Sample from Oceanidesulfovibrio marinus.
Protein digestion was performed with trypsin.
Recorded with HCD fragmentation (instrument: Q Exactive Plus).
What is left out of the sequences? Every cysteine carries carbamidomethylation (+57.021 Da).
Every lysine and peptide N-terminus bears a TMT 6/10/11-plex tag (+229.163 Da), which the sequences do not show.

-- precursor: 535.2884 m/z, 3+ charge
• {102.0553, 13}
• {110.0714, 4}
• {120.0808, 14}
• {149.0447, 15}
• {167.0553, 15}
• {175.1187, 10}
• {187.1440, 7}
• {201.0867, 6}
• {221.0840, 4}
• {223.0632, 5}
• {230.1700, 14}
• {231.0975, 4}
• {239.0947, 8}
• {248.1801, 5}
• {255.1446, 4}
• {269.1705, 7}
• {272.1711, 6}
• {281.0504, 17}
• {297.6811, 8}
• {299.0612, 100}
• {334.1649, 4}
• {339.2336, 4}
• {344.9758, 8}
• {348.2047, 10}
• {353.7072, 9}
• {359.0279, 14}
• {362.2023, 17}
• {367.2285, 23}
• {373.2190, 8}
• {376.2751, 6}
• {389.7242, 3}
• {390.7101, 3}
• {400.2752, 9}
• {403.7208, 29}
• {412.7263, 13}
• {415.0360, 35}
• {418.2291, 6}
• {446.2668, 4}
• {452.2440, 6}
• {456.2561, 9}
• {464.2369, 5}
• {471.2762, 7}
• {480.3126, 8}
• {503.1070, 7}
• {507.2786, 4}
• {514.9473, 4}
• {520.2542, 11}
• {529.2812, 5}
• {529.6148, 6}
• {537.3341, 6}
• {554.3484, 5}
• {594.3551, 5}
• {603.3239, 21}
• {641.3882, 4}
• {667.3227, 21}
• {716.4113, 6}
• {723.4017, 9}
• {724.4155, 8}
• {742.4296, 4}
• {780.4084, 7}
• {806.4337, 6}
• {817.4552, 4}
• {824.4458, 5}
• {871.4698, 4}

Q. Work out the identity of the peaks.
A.
y1 +R 175.1187
y2 +P 272.1711
y3 +T 373.2190
y4 +M(ox) 520.2542
y5 +F 667.3227
y5^2 334.1649
y6 +L 780.4084
y6^2 390.7101
b1 +H 367.2285
b2 +L 480.3126
b3 +G 537.3341
b3^2 269.1705
b4 +G 594.3551
b4^2 297.6811
b5 +E 723.4017
b5^2 362.2023
b6 +T 824.4458
b6^2 412.7263
y2-17 255.1446
y4-64 456.2561
y5-64 603.3239
y6-64 716.4113
y7-64 817.4552
b6-18 806.4337
b6-18^2 403.7208
a1 339.2336
p-18^3 529.2812
p-17^3 529.6148
imm E 102.0553
imm H 110.0714
imm F 120.0808
whole tag 230.1700

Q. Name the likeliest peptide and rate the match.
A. HLGGETLFM(ox)TPR (prob. 99%)

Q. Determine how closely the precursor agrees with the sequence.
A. The m/z calculates to 535.2870, so the error is +2.7 ppm.

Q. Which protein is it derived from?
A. Ornithine carbamoyltransferase (argF, A0ABX6NEA0), residues 62 to 73.

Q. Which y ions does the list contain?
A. y1, y2, y3, y4, y5 and y6.